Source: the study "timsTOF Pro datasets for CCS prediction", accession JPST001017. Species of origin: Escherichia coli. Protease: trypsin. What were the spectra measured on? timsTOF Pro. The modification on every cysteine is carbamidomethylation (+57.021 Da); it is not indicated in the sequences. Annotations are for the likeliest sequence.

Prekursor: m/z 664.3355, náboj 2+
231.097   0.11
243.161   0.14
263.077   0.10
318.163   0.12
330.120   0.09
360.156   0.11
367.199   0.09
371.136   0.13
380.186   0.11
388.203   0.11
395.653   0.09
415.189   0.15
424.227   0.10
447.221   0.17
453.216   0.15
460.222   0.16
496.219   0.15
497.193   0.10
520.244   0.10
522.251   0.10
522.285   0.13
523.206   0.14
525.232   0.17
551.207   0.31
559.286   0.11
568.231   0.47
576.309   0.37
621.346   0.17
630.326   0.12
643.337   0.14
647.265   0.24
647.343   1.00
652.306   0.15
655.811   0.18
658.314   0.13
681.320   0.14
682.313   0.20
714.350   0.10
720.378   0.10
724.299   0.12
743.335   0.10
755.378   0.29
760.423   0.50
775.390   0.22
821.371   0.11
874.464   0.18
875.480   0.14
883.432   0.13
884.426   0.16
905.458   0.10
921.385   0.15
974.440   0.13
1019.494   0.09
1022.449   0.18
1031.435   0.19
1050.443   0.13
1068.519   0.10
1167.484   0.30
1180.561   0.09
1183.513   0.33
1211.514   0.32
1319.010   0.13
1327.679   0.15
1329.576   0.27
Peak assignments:
576.309  y5
647.343  y6
760.423  y7
874.464  y8
568.231  b5
681.320  b6
559.286  y5-NH3
630.326  y6-NH3
551.207  b5-NH3
655.811  precursor-NH3²⁺
Suggested sequence: (pyro)-QLDNNLANISSR (90%)
PTMs: cyclisation to pyroglutamate on the N-terminus; Calculated mass: 1326.6528 Da; Error: +2.8 ppm; Intensity explained: 30%; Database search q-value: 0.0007; Protein match: CDP-diacylglycerol pyrophosphatase (cdh, Q8X7A5); Position in protein: 153-164; Measured neutral mass: 1326.656 Da; Order not fixed by the main ion series: Q1-N4, N8-R12